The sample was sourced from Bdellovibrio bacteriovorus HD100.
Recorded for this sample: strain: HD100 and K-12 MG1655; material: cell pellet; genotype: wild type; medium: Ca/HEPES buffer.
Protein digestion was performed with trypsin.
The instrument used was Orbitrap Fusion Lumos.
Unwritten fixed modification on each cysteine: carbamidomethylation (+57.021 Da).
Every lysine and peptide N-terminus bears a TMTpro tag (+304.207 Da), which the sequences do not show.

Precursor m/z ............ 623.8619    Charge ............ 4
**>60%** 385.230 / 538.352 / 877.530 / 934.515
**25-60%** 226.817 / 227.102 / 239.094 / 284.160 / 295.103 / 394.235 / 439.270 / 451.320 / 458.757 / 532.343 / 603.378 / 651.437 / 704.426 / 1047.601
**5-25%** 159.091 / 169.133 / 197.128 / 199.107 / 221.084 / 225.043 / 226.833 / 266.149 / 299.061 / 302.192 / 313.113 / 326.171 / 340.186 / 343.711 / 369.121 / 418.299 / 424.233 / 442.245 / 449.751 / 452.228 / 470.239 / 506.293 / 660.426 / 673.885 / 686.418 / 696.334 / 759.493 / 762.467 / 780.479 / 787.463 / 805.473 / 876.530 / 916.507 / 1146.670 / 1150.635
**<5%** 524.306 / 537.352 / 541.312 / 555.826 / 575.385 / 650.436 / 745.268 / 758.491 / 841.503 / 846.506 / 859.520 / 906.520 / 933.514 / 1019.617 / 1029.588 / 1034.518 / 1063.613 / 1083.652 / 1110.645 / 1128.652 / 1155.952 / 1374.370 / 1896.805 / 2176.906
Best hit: LNATTELVPVSWPEISK [confident]
Precursor error: +0.1 ppm | Matched intensity: 63% | Taxon: Bdellovibrio bacteriovorus | Measured neutral mass: 2491.418 Da | Order not shown by the fragments: P9-V10
Matched peaks: 159.091 imm. W | 169.133 int. VP-28 | 197.128 int. VP | 199.107 int. PE-28 | 227.102 int. PE | 266.149 int. PVS-18 | 284.160 int. PVS | 340.186 int. PEI | 418.299 b1 | 439.270 y5^2+ | 451.320 y1 | 470.239 int. PVSW | 532.343 b2 | 538.352 y2 | 575.385 a3 | 603.378 b3 | 651.437 y3 | 673.885 y9^2+ | 686.418 b4-18 | 696.334 int. PVSWPE | 704.426 b4 | 762.467 y4-18 | 780.479 y4 | 787.463 b5-18 | 805.473 b5 | 859.520 y5-18 | 877.530 y5 | 906.520 a6 | 916.507 b6-18 | 934.515 b6 | 1029.588 b7-18 | 1047.601 b7 | 1063.613 y6 | 1128.652 b8-18 | 1146.670 b8 | 1150.635 y7